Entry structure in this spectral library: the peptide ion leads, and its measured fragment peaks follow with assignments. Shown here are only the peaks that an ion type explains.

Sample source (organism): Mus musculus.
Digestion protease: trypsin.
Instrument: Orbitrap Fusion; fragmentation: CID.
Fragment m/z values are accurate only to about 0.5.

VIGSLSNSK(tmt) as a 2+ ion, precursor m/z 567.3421
922.60(7) (y(7) iso1)
921.55(19) (y(7))
778.43(4) (y(5) iso1)
777.46(12) (y(5))
740.41(3) (b(8)-H2O)
671.38(5) (b(7))
665.52(11) (y(4) iso1)
664.43(55) (y(4))
654.38(5) (b(7)-NH3)
647.49(6) (y(4)-NH3)
646.42(4) (y(4)-H2O)
577.53(27) (y(3))
560.52(4) (y(3)-NH3)
558.19(100) (prec-H2O²⁺)
539.35(5) (b(6)-H2O)
471.41(5) (b(5) iso1)
470.40(17) (b(5))
464.52(4) (y(2) iso1)
463.44(23) (y(2))
461.55(28) (y(7)²⁺)
452.64(28) (y(7)-H2O²⁺ or b(5)-H2O)
377.46(5) (y(1) iso1)
376.45(21) (y(1))
357.44(9) (b(4))
339.43(7) (b(4)-H2O)
213.41(5) (b(2))
Reliability: 0.99

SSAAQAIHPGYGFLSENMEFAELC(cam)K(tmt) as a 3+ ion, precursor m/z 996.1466
1297.10(7) (b(24)-H2O²⁺)
1271.89(21) (y(20)²⁺)
1236.15(8) (y(19)²⁺)
1226.25(77) (b(23)²⁺)
1217.16(24) (b(23)-H2O²⁺)
1179.69(19) (y(18)²⁺)
1169.62(49) (b(22)²⁺)
1096.08(19) (b(21)-H2O²⁺)
1083.43(5) (b(11))
1069.62(33) (b(20)²⁺)
978.56(13) (y(6)-H2O)
931.87(39) (b(18)²⁺)
866.39(11) (b(17)²⁺)
849.49(61) (y(5))
779.59(22) (y(4) iso1)
778.50(73) (y(4))
766.44(14) (b(8))
650.46(21) (y(3) iso1)
649.44(72) (y(3))
629.37(7) (b(7))
537.40(26) (y(2) iso1)
536.40(100) (y(2))
376.38(22) (y(1))
Reliability: 0.98